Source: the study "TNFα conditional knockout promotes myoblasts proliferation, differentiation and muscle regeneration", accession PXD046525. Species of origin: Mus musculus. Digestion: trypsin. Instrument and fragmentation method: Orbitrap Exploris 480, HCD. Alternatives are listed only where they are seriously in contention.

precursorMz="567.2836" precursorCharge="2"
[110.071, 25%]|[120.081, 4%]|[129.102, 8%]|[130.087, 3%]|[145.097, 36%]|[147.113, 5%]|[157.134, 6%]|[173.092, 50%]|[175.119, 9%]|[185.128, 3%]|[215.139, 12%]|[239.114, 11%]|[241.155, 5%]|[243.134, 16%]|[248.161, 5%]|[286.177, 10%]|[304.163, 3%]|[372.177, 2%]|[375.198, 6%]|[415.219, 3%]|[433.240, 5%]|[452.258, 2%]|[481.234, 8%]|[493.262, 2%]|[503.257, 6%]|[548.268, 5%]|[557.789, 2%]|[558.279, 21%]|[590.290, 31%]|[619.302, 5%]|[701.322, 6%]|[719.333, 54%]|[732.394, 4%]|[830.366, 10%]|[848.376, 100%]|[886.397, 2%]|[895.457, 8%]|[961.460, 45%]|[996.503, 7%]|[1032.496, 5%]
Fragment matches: 110.071: immonium H | 129.102: y1-H2O | 130.087: y1-NH3 | 147.113: y1 | 239.114: b2 | 248.161: y2 | 433.240: y4 | 548.268: y5 | 558.279: p-H2O++ | 619.302: y6 | 701.322: b6 | 732.394: y7 | 886.397: b8 | 895.457: y8 | 996.503: y9
Candidate sequences:
* HTYLAN(+0.98)GQTK, probability 0.99
Precursor mass error: +1.2 ppm; Explained intensity: 22%; Bond coverage: 8 of 9; Source protein: Thioredoxin-interacting protein (Txnip, Q8BG60); Protein positions: 220-229; Protein's organism: Mus musculus